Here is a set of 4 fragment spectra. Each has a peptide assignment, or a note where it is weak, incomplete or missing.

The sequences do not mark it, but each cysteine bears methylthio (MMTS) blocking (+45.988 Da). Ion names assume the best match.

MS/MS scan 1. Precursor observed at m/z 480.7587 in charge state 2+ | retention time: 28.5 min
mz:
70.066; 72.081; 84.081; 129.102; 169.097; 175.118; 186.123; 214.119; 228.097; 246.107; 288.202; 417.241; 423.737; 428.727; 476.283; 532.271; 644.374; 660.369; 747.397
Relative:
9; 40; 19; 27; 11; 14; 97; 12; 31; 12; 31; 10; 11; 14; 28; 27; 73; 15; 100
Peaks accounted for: y1+ +R at 175.118 | y2+ +L at 288.202 | y3+ +E at 417.241 | y4+ +D at 532.271 | y5+ +K at 660.369 | y6+ +S at 747.397 | y7++ +V at 423.737 | b2+ +NV at 214.119 | a2+ at 186.123 | imm V at 72.081 | imm K-NH3 at 84.081
Sequence: NVSKDELR
Match confidence: firm

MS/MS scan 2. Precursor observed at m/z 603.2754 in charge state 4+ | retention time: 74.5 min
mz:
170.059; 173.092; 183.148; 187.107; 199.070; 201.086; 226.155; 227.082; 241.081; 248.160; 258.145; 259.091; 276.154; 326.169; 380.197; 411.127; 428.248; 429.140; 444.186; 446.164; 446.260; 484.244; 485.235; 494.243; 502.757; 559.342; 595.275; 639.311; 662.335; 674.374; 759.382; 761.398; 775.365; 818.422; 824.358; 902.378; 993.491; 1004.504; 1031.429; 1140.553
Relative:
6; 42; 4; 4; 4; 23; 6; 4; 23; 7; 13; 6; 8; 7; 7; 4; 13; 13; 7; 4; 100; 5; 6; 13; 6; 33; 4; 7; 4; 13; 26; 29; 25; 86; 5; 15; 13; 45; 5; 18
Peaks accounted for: nothing assigned
Sequence: no confident match

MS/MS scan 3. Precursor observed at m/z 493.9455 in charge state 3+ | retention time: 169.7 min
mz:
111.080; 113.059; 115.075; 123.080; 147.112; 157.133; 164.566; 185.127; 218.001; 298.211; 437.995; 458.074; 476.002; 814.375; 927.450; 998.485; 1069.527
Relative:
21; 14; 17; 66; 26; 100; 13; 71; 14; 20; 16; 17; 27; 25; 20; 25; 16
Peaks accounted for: y1+ +K at 147.112 | y8+ at 814.375 | y9+ +I at 927.450 | y10+ +A at 998.485 | y11+ +A at 1069.527 | b2+ +IA at 185.127 | b3+ +I at 298.211 | a2+ at 157.133
Sequence: IAILAAISAMVDAAK + a sodium ion in place of a proton (+21.982 Da) (site open)
Match confidence: good

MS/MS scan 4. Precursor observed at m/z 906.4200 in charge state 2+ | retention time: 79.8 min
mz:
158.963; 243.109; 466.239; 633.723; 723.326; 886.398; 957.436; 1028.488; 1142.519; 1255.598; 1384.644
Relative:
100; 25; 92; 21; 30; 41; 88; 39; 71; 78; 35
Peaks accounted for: y4+ at 466.239 | y8+ at 886.398 | y9+ +A at 957.436 | y10+ +A at 1028.488 | y11+ +N at 1142.519 | y12+ +L at 1255.598 | y13+ +E at 1384.644 | b3+ +AGN at 243.109
Sequence: AGNANELNAAYAADGYAR
Match confidence: good

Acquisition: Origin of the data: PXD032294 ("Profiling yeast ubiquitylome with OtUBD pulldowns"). Species of origin: Saccharomyces cerevisiae. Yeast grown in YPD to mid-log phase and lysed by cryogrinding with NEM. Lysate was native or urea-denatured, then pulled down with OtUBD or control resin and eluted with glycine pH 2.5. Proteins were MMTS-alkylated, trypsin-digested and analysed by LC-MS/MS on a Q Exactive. Digestion: trypsin. Instrument = Q Exactive.